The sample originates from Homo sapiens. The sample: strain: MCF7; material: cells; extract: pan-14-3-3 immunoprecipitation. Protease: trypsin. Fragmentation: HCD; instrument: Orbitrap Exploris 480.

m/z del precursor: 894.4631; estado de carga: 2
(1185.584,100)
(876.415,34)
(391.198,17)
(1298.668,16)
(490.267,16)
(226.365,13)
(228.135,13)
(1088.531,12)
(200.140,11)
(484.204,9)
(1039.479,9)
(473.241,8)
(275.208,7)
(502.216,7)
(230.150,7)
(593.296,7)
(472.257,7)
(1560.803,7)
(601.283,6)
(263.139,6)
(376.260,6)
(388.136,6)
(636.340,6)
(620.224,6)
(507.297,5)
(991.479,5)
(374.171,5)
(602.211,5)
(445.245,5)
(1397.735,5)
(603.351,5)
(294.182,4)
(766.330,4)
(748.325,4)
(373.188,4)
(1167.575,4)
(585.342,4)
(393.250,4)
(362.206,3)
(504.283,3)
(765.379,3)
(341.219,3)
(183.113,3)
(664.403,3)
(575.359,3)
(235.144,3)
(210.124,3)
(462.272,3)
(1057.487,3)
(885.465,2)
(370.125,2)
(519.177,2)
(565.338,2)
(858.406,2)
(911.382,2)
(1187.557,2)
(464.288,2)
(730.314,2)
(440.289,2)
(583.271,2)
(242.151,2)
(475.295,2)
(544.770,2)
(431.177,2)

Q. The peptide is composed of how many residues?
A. Peptide length = 15 residues.

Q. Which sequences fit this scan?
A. QVYVLPPPEEEMTKK
Chance of being right: 99%
Not ruled out: none in contention

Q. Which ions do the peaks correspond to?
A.
- a2, 200.14
- b2-H2O, 210.12
- b2, 228.14
- int(TK), 230.15
- int(VY-CO), 235.14
- int(VY), 263.14
- y2, 275.21
- int(VYV), 362.21
- int(EEE-H2O), 370.13
- b3-H2O, 373.19
- b3-NH3, 374.17
- y3, 376.26
- int(EEE), 388.14
- b3, 391.20
- a4, 462.27
- b4-H2O, 472.26
- b4-NH3, 473.24
- int(VYVL), 475.30
- b4, 490.27
- y4, 507.30
- int(EEEM), 519.18
- y9++, 544.77
- a5, 575.36
- b5-H2O, 585.34
- y10++, 593.30
- b5, 603.35
- y5, 636.34
- y6, 765.38
- y7-H2O, 876.42
- precursor-H2O++, 885.47
- y8, 991.48
- y9, 1088.53
- y10-H2O, 1167.58
- y10, 1185.58
- y11, 1298.67
- y12, 1397.74
- y13, 1560.80